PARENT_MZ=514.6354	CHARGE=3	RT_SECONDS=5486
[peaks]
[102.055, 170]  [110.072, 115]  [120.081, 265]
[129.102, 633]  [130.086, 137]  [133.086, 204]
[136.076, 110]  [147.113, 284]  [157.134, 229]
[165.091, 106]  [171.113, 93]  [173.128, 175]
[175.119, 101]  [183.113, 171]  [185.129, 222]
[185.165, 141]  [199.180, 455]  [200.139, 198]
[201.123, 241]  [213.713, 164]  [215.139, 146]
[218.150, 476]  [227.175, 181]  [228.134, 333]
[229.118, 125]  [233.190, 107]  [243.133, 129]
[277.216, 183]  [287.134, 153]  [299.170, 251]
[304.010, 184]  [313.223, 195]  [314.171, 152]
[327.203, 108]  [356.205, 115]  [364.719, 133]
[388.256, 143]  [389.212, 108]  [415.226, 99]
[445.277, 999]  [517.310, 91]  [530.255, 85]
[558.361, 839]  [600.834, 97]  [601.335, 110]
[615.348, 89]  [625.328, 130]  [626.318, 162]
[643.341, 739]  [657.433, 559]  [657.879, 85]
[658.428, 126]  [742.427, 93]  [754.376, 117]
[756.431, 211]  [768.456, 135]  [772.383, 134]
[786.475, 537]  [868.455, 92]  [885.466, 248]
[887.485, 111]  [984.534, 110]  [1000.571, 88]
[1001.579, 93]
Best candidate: LDKTNALEVIGGIAK
Match confidence: near certain, 99%
Cleavages seen: 9 of 14
From protein: Phosphoribosylformylglycinamidine cyclo-ligase (purM, A0AAI8QI41)
Protein positions: 109-123
Peak labels: 147.113 [y_1]; 218.150 [y_2]; 388.256 [y_4]; 445.277 [y_5]; 558.361 [y_6]; 657.433 [y_7]; 786.475 [y_8]; 229.118 [b_2]; 643.341 [b_6]; 756.431 [b_7]; 885.466 [b_8]; 984.534 [b_9]; 129.102 [y_1-H2O]; 130.086 [y_1-NH3]; 200.139 [y_2-H2O]; 313.223 [y_3-H2O]; 768.456 [y_8-H2O]; 625.328 [b_6-H2O]; 626.318 [b_6-NH3]; 201.123 [a_2]; 615.348 [a_6]; 157.134 [internal-AL-CO]; 171.113 [internal-IG]; 185.129 [internal-AL]; 215.139 [internal-LE-CO]; 228.134 [internal-IGG]; 243.133 [internal-LE]; 287.134 [internal-TNA]; 299.170 [internal-NAL]; 314.171 [internal-ALE]; 327.203 [internal-VIGG]; 102.055 [imm. E]

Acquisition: This sample is of Helicobacter cinaedi CCUG 18818 = ATCC BAA-847 origin. Proteolysis: trypsin. Spectra from Q Exactive HF.